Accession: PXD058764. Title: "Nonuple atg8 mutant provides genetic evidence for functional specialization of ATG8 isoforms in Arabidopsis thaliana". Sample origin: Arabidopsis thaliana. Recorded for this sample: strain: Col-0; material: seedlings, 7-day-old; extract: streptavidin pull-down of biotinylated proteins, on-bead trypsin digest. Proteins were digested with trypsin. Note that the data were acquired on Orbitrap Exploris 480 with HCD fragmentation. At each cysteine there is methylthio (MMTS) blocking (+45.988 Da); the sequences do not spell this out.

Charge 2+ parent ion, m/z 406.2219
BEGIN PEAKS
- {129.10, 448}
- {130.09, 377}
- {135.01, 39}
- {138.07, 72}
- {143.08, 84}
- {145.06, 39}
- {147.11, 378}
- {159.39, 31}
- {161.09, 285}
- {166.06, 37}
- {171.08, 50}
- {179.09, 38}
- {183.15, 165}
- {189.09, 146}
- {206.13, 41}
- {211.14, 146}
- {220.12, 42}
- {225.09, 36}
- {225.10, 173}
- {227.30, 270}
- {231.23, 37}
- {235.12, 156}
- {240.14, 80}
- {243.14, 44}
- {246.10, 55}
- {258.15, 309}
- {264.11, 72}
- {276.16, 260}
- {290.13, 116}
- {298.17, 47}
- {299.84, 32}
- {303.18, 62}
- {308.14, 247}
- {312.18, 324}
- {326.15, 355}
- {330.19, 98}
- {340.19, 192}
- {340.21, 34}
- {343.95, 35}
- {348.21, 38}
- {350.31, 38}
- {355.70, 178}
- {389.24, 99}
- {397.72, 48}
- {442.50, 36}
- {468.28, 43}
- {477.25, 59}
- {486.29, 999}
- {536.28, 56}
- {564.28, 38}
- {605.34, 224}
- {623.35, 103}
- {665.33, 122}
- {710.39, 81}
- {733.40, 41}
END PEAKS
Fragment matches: 147.11 = y1 +K, 276.16 = y2 +E, 389.24 = y3 +I, 486.29 = y4 +P, 623.35 = y5 +H, 312.18 = y5++, 710.39 = y6 +S, 355.70 = y6++, 189.09 = b2 +TS, 326.15 = b3 +H, 536.28 = b5 +PI, 665.33 = b6 +E, 129.10 = y1-H2O, 130.09 = y1-NH3, 258.15 = y2-H2O, 468.28 = y4-H2O, 605.34 = y5-H2O, 303.18 = y5-H2O++, 171.08 = b2-H2O, 308.14 = b3-H2O, 161.09 = a2, 183.15 = internal-PI-CO, 211.14 = internal-PI, 225.10 = internal-SH, 235.12 = internal-HP, 243.14 = internal-IE, 340.19 = internal-PIE, 348.21 = internal-HPI, 477.25 = internal-HPIE
Best candidate: TSHPIEK
Chance of being right: 0.90
Other contenders: none in contention
Chemical formula: C35H58N10O12; Theoretical neutral mass: 810.4236 Da; Precursor mass error: +7.0 ppm; Share of listed intensity explained: 80%; Cleavages seen: 6 of 6; Observed mass: 810.429 Da; Residues whose order the peaks leave open: none